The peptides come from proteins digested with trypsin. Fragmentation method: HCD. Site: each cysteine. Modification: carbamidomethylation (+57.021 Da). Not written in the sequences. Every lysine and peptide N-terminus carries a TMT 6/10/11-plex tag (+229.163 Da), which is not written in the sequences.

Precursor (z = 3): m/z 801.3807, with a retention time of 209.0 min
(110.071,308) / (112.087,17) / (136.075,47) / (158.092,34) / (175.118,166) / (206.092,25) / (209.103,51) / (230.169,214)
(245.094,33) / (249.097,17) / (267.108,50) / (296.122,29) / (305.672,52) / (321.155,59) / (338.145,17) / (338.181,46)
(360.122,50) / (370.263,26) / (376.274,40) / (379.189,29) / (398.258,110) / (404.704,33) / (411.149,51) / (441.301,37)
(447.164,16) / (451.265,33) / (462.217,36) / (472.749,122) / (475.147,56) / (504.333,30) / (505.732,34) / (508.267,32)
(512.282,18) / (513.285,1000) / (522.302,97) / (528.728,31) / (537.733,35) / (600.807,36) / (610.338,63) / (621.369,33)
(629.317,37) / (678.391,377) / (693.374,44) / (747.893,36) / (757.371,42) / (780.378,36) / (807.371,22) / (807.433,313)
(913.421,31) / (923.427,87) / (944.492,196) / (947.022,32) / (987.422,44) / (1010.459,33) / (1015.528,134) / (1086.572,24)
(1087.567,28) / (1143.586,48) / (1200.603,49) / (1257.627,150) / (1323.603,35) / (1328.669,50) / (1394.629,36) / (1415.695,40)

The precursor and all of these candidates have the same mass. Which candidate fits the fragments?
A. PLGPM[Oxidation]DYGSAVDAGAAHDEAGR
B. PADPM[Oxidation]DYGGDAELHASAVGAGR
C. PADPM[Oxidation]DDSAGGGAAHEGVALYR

Answer: C
The b and y ion matches total 1 for A, 5 for B and 24 for C.

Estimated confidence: 99%
Fragment annotation: y1 (175.118), y2 (338.181), y3 (451.265), y4 (522.302), y5 (621.369), y6 (678.391), y7 (807.433), y8 (944.492), y8 2+ (472.749), y9 (1015.528), y9 2+ (508.267), y10 (1086.572), y11 (1143.586), y12 (1200.603), y12 2+ (600.807), y13 (1257.627), y13 2+ (629.317), y14 (1328.669), y15 (1415.695), b2 (398.258), b3 (513.285), b4 (610.338), b5 (757.371), b7 (987.422), y1-NH3 (158.092), y2-NH3 (321.155), b5-CH4SO (693.374), b7-CH4SO (923.427), b8-CH4SO (1010.459), b13-CH4SO (1323.603), b14-CH4SO (1394.629), a2 (370.263), internal AH (209.103), internal PM[Oxidation] (245.094), internal HE-H2O (249.097), internal HE (267.108), internal AHE (338.145), internal DPM[Oxidation] (360.122), internal DPM[Oxidation]D (475.147), H immonium (110.071), R-NH3 immonium (112.087), Y immonium (136.075), cleaved tag (230.169), y10 iso1 (1087.567)